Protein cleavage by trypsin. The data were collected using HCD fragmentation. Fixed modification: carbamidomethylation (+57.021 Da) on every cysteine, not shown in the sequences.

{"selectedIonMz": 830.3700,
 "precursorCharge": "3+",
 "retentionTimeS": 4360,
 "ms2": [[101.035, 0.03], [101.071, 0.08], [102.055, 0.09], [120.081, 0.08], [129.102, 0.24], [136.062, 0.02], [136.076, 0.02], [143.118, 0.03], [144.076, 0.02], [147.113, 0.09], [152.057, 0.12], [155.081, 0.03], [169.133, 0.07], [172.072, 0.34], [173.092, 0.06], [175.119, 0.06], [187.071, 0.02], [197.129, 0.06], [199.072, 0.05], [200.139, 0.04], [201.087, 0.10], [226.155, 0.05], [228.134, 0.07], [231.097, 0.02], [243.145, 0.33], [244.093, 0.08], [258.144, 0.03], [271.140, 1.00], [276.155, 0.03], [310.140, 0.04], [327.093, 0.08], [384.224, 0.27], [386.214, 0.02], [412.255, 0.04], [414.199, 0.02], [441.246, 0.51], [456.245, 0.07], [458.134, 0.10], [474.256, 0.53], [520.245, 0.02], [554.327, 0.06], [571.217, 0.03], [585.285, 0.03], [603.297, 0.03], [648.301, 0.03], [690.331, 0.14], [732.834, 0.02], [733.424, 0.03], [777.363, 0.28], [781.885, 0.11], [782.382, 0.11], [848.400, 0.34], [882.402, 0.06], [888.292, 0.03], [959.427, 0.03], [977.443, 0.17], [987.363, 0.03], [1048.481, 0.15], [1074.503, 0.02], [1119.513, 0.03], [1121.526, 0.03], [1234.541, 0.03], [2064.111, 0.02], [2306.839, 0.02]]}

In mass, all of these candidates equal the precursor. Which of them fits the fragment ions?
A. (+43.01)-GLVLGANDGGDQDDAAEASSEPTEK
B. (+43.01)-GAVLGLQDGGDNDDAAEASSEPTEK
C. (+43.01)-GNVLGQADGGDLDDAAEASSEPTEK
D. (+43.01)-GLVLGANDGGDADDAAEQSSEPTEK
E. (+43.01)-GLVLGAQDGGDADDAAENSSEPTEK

Which one? B, (+43.01)-GAVLGLQDGGDNDDAAEASSEPTEK.

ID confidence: 99%
Ions assigned: [(147.113, "y1"), (276.155, "y2"), (474.256, "y4"), (603.297, "y5"), (690.331, "y6"), (777.363, "y7"), (848.400, "y8"), (977.443, "y9"), (1048.481, "y10"), (1119.513, "y11"), (1234.541, "y12"), (101.035, "b1"), (172.072, "b2"), (271.140, "b3"), (384.224, "b4"), (441.246, "b5"), (554.327, "b6"), (129.102, "y1-H2O"), (258.144, "y2-H2O"), (456.245, "y4-H2O"), (585.285, "y5-H2O"), (959.427, "y9-H2O"), (144.076, "a2"), (243.145, "a3"), (173.092, "int AE-CO"), (187.071, "int DA"), (201.087, "int AE"), (231.097, "int TE"), (244.093, "int QD"), (412.255, "int LGLQ"), (414.199, "int GLQD"), (101.071, "imm. Q"), (102.055, "imm. E")]